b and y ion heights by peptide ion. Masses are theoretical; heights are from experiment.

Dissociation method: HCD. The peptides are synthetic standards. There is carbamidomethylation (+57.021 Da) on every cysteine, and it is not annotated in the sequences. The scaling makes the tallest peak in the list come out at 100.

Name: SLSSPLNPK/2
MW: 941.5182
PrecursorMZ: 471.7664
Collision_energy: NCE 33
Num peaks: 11
147.113 5 y1
201.123 44 b2
244.166 39 y2
284.676 15 y5++
288.155 5 b3
328.192 1 y6++
358.208 24 y3
471.293 5 y4
568.345 59 y5
655.377 22 y6
742.409 100 y7

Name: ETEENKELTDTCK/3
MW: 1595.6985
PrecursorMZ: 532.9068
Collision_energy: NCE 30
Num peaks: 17
147.113 6 y1
231.098 6 b2
307.143 16 y2
312.637 8 y5++
366.164 1 b6++
369.179 2 y6++
408.191 29 y3
497.747 3 y8++
523.218 39 y4
554.769 5 y9++
619.290 3 y10++
624.266 100 y5
683.811 2 y11++
734.335 3 y12++
737.350 28 y6
860.363 4 b7
866.392 11 y7

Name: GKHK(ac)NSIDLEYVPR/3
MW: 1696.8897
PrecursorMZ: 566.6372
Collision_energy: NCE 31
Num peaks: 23
175.119 8 y1
186.124 6 b2
272.172 34 y2
347.685 11 b6++
371.240 24 y3
404.227 8 b7++
461.741 61 b8++
493.288 9 b4
518.283 16 b9++
534.303 100 y4
582.804 9 b10++
607.331 7 b5
663.346 80 y5
664.336 15 b11++
694.363 13 b6
756.894 2 y12++
776.430 47 y6
807.447 8 b7
891.457 89 y7
922.474 23 b8
1004.541 2 y8
1035.558 6 b9
1164.601 5 b10

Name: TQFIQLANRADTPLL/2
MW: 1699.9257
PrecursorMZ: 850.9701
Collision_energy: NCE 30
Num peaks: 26
132.102 2 y1
230.114 100 b2
245.186 13 y2
342.239 67 y3
377.182 71 b3
443.286 12 y4
490.266 12 b4
536.799 2 b9++
572.317 1 b10++
618.325 6 b5
629.831 4 b11++
680.354 7 b12++
728.881 3 b13++
731.409 5 b6
785.452 6 y7
802.446 2 b7
899.495 18 y8
970.532 39 y9
1072.590 6 b9
1083.616 32 y10
1143.627 6 b10
1211.674 44 y11
1258.654 35 b11
1324.758 23 y12
1359.702 46 b12
1471.827 20 y13

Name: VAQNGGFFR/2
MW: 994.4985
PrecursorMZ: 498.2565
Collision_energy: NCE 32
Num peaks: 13
171.113 32 b2
175.119 17 y1
299.171 9 b3
322.187 22 y2
349.174 1 y6++
413.214 7 b4
448.722 2 y8++
469.256 13 y3
526.277 15 y4
583.299 57 y5
697.342 100 y6
825.400 51 y7
896.437 33 y8

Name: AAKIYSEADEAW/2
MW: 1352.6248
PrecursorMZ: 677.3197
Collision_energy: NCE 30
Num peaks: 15
143.081 5 b2
205.097 100 y1
271.176 8 b3
276.134 52 y2
382.203 2 b7++
384.261 21 b4
417.721 1 b8++
475.235 5 b9++
547.324 19 b5
634.356 5 b6
763.398 9 b7
834.436 9 b8
949.463 21 b9
1149.542 16 b11
1211.558 2 y10